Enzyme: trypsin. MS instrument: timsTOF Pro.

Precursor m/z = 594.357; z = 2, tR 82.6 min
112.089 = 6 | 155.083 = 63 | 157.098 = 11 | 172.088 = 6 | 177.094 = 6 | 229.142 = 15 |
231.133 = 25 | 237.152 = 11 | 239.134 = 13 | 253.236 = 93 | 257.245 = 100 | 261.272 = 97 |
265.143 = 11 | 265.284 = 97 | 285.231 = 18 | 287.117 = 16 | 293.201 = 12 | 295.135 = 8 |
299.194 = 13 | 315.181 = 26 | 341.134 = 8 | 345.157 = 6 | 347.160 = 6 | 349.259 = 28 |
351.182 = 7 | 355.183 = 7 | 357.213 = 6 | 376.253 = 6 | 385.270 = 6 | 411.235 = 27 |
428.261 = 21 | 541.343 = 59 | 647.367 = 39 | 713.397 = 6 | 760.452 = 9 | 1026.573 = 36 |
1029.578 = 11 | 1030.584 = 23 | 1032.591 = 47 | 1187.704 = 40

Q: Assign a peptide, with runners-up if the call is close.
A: (+304.21)-AVGDIPGVR (confident, 99%)

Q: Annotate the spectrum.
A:
376.253,b1+
411.235,y4-NH3+
428.261,y4+
541.343,y5+
647.367,b4+
713.397,y7+
760.452,b5+
1187.704,prec+

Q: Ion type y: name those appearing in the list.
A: y4, y5 and y7.

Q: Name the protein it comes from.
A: Small ribosomal subunit protein uS12 (Rps23, G3HIY3), residues 111 to 119.

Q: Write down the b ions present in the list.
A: b1, b4 and b5.